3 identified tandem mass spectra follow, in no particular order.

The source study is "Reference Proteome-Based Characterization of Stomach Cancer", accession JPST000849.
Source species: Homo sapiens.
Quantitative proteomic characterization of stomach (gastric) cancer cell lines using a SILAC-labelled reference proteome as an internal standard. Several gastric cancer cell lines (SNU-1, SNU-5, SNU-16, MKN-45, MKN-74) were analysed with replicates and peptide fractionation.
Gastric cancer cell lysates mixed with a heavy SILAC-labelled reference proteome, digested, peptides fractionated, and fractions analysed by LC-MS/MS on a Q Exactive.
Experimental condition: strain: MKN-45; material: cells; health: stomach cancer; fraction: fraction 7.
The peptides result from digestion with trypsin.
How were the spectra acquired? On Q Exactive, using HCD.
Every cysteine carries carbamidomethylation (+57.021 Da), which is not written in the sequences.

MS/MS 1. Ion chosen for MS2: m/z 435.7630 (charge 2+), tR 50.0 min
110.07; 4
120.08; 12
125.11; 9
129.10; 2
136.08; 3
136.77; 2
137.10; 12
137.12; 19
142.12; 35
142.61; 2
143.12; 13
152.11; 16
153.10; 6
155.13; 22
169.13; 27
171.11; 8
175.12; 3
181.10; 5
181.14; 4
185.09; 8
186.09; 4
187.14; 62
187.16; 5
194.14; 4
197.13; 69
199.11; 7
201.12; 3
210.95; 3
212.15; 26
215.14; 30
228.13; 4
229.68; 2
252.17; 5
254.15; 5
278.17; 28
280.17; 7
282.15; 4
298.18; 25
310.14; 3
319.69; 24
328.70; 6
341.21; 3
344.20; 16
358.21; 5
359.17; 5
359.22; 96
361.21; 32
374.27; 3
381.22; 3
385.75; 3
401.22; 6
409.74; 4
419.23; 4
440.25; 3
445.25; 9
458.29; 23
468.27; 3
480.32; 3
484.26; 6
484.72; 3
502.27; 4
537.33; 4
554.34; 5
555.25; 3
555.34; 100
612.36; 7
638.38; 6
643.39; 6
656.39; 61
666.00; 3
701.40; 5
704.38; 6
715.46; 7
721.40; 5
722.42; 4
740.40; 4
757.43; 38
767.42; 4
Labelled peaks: 155.13 is y(1) +K[+8.0142] | 212.15 is y(2) +G | 359.22 is y(3) +F | 458.29 is y(4) +V | 555.34 is y(5) +P | 278.17 is y(5)^2+ | 656.39 is y(6) +T | 328.70 is y(6)^2+ | 757.43 is y(7) +T | 215.14 is b(2) +LT | 137.12 is y(1)-H2O | 194.14 is y(2)-H2O | 341.21 is y(3)-H2O | 638.38 is y(6)-H2O | 319.69 is y(6)-H2O^2+ | 740.40 is y(7)-NH3 | 197.13 is b(2)-H2O | 298.18 is b(3)-H2O | 187.14 is a(2) | 171.11 is internal TP-CO | 181.10 is internal TP-H2O | 199.11 is internal TP | 344.20 is internal PVF | 401.22 is internal PVFG | 445.25 is internal TPVF | 120.08 is imm F
Candidate peptides:
1) LTTPVFGK[+8.0142], 0.99
Bond coverage: 7 of 7
Protein's organism: Homo sapiens
Residues whose order the peaks leave open: none

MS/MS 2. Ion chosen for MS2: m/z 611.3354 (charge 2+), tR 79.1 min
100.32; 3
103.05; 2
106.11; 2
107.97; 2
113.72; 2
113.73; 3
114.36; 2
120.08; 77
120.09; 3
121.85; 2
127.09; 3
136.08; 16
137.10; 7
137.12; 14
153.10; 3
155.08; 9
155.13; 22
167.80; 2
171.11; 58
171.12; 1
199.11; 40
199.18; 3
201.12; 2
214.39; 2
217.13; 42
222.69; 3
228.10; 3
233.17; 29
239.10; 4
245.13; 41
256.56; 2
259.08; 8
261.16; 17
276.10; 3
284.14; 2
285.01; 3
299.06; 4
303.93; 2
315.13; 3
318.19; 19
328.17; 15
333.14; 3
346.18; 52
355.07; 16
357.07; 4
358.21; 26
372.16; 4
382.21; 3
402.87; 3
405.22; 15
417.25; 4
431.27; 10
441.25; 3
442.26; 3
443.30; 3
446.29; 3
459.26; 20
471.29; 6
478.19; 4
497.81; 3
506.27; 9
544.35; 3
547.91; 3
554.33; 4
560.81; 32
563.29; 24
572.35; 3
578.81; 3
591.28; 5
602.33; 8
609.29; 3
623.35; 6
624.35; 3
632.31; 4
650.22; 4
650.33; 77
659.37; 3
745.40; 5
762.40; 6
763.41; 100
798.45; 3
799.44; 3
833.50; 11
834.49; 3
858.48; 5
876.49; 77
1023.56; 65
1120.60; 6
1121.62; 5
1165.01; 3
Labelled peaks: 155.13 is y(1) +K[+8.0142] | 318.19 is y(2) +Y | 405.22 is y(3) +S | 506.27 is y(4) +T | 563.29 is y(5) +G | 650.33 is y(6) +S | 763.41 is y(7) +L | 382.21 is y(7)^2+ | 876.49 is y(8) +L | 1023.56 is y(9) +F | 560.81 is y(10)^2+ +P | 199.11 is b(2) +TP | 346.18 is b(3) +F | 459.26 is b(4) +L | 572.35 is b(5) +L | 659.37 is b(6) +S | 137.12 is y(1)-H2O | 632.31 is y(6)-H2O | 745.40 is y(7)-H2O | 858.48 is y(8)-H2O | 328.17 is b(3)-H2O | 441.25 is b(4)-H2O | 554.33 is b(5)-H2O | 799.44 is b(8)-H2O | 171.11 is a(2) | 431.27 is a(4) | 544.35 is a(5) | 602.33 is prec-H2O^2+ | 201.12 is internal LS | 217.13 is internal PF-CO | 233.17 is internal FL-CO | 245.13 is internal PF | 261.16 is internal FL | 333.14 is internal SGTS | 358.21 is internal PFL | 471.29 is internal PFLL | 120.08 is imm F | 136.08 is imm Y
Candidate peptides:
1) TPFLLSGTSYK[+8.0142], 0.99
Bond coverage: 10 of 10
Protein's organism: Homo sapiens
Residues whose order the peaks leave open: none

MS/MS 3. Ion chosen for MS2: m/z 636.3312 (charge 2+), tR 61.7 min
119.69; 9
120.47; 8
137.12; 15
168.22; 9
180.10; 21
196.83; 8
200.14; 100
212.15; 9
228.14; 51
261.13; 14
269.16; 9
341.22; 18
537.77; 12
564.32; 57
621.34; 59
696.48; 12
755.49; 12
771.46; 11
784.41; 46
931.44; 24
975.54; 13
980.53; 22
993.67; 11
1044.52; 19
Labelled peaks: 564.32 is y(6) | 621.34 is y(7) +G | 784.41 is y(8) +Y | 931.44 is y(9) +M[+15.9949] | 1044.52 is y(10) +L | 228.14 is b(2) +NI | 341.22 is b(3) +L | 137.12 is y(1)-H2O | 980.53 is y(10)-CH4SO | 200.14 is a(2) | 261.13 is internal LM[+15.9949]
Candidate peptides:
1) NILM[+15.9949]YGPPGTGK[+8.0142], 0.90
Bond coverage: 5 of 11
Protein's organism: Homo sapiens
Residues whose order the peaks leave open: N1-I2, P7-K12